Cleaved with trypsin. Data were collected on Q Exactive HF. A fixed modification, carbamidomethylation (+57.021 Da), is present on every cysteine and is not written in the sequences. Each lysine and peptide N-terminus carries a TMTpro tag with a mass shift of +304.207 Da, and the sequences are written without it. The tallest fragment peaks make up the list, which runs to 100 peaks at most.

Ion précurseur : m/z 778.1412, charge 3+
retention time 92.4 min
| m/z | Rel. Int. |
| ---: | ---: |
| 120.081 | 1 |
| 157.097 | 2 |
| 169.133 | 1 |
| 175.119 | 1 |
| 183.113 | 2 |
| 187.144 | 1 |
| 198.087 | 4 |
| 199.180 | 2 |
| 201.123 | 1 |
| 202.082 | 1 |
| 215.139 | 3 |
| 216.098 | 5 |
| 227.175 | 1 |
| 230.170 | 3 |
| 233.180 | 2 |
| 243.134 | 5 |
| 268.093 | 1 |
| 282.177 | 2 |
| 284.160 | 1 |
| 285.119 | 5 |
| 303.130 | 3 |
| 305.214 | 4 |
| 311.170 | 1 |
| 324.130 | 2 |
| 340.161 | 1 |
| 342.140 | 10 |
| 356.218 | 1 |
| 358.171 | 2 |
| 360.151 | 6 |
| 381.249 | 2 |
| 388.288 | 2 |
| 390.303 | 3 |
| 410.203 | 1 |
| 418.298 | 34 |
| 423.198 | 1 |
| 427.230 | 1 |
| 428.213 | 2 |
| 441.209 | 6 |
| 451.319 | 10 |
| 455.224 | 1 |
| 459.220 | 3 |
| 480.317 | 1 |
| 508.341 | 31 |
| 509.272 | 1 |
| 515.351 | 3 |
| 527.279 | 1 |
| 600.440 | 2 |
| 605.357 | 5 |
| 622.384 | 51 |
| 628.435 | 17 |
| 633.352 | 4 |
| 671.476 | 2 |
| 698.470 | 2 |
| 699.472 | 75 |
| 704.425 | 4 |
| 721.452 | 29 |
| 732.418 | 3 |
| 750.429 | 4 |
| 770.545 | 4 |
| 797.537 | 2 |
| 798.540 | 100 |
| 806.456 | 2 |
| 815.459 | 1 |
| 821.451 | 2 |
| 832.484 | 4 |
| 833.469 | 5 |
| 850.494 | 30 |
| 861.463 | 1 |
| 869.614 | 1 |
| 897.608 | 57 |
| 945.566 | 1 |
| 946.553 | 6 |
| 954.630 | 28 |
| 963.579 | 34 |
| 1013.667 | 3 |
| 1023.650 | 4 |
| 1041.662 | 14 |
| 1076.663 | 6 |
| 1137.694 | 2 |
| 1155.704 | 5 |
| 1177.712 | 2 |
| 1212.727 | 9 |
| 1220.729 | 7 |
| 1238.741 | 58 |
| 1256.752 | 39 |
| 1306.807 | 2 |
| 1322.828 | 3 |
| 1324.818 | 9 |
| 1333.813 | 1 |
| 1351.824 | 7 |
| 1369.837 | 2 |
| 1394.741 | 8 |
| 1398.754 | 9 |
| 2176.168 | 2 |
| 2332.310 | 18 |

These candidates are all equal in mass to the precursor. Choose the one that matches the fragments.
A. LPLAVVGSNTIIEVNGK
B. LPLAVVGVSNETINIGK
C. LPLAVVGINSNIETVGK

Best fit: A
The b and y ions that match come to 19 for A, 9 for B and 10 for C.

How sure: near certain, 99%
Fragment ions: y1 +K (451.32), y2 +G (508.34), y3 +N (622.38), y4 +V (721.45), y5 +E (850.49), y6 +I (963.58), y7 +I (1076.66), y8 +T (1177.71), b1 +L (418.30), b2 +P (515.35), b3 +L (628.44), b4 +A (699.47), b5 +V (798.54), b6 +V (897.61), b7 +G (954.63), b8 +S (1041.66), b9 +N (1155.70), b10 +T (1256.75), b11 +I (1369.84), y3-NH3 (605.36), y4-NH3 (704.43), y5-H2O (832.48), y5-NH3 (833.47), y6-H2O (945.57), y6-NH3 (946.55), b8-H2O (1023.65), b9-H2O (1137.69), b10-H2O (1238.74), b11-H2O (1351.82), a1 (390.30), a3 (600.44), a4 (671.48), a5 (770.55), a6 (869.61), a8 (1013.67), internal-VG (157.10), internal-TI-CO (187.14), internal-NT-H2O (198.09), internal-II-CO (199.18), internal-SN (202.08), internal-TI (215.14), internal-NT (216.10), internal-II (227.18), internal-IE (243.13), internal-SNT-H2O (285.12), internal-SNT (303.13), internal-IIE (356.22), internal-VGSN (358.17), internal-GSNT (360.15), internal-PLAV (381.25), internal-PLAVV (480.32), tag ion (305.21)